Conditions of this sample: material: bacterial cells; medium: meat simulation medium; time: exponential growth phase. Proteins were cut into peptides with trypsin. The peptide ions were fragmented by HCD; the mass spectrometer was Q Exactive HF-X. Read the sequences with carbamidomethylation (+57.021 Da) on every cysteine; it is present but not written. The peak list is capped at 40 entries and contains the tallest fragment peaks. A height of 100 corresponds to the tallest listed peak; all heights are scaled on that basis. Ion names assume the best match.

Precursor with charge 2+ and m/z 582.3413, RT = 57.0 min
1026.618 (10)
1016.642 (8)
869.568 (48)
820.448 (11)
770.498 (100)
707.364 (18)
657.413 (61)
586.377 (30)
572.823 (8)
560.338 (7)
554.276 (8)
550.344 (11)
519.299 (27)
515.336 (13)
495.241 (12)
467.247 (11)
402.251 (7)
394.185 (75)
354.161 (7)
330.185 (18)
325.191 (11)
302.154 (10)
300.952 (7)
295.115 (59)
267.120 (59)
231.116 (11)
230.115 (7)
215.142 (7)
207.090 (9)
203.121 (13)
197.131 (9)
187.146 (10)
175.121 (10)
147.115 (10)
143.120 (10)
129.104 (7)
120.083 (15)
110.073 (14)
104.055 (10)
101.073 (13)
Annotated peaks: 175.121 = y1, 402.251 = y3, 515.336 = y4, 586.377 = y5, 657.413 = y6, 770.498 = y7, 869.568 = y8, 1016.642 = y9, 295.115 = b2, 394.185 = b3, 231.116 = b2-CH4SO, 330.185 = b3-CH4SO, 267.120 = a2, 550.344 = p-CH4SO^2, 101.073 = immonium Q, 104.055 = immonium M, 120.083 = immonium F
Proposed peptide: M(+15.99)FVLAALVQR
Chance of being right: 99%
Formula: C53H90N14O13S; Theoretical neutral mass: 1162.6533 Da; Precursor mass error: +12.7 ppm; Explained intensity: 69%; Cleavages seen: 8 of 9; Peptide ends: one end was not made by the enzyme